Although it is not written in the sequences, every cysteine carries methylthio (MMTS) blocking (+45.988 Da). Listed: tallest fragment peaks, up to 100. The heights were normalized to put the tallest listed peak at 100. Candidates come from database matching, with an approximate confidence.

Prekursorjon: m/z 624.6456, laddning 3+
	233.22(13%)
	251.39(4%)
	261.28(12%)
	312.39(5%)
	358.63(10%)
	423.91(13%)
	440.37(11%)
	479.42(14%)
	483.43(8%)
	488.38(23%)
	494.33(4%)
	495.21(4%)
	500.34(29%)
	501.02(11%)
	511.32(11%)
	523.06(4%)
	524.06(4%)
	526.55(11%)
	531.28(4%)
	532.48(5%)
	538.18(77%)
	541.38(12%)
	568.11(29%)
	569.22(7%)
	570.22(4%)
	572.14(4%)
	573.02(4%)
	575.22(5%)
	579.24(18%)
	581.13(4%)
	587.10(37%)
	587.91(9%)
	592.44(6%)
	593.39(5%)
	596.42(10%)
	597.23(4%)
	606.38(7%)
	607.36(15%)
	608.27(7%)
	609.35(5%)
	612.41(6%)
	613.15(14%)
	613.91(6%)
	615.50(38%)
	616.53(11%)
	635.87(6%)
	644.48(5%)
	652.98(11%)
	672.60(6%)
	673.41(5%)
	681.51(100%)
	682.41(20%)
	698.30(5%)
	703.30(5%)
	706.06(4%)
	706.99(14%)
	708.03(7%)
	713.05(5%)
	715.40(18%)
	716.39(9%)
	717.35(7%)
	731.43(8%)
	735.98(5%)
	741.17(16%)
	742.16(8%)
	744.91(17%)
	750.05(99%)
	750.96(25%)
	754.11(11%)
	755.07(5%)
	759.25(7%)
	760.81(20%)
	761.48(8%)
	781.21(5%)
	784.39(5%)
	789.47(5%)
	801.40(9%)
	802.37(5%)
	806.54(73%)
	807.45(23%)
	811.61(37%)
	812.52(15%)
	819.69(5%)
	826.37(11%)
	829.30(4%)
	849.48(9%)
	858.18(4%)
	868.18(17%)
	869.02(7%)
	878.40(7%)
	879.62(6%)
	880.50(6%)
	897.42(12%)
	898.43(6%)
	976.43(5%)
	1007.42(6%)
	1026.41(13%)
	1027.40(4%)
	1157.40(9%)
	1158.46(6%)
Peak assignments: 715.40 y5+ | 423.91 y6++ | 488.38 y7++ | 596.42 y9++ | 681.51 y11++ | 750.05 y12++ | 500.34 y12+++ | 806.54 y13++ | 538.18 y13+++ | 587.10 y14+++ | 261.28 b2+ | 511.32 b4+ | 897.42 b8+ | 1026.41 b9+ | 1157.40 b10+ | 579.24 b10++ | 849.48 b14++ | 233.22 a2+ | 440.37 y3+ or b8-H2O++ | 568.11 y4+ or b5+ | 652.98 y10++ or b11++ | 716.39 y5+ isotope | 898.43 b8+ isotope | 1027.40 b9+ isotope | 1158.46 b10+ isotope
Peptide matches:
1) LFLHGITDEMFQQHR (98%)
Modifications: none
Molecular formula: C84H126N24O23S
Monoisotopic mass: 1870.9148 Da
Mass error: +0.1 ppm
Stretches of unproven order: G5-I6, T7-D8, F11-H14

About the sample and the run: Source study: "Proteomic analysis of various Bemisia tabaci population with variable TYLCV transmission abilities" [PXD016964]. The sample was sourced from Bemisia tabaci. Sample conditions: material: whole adult insects; medium: cotton seedlings. The digesting enzyme was trypsin. Source instrument: LTQ Orbitrap Velos. MS2 resolution: low (0.5 m/z tolerance).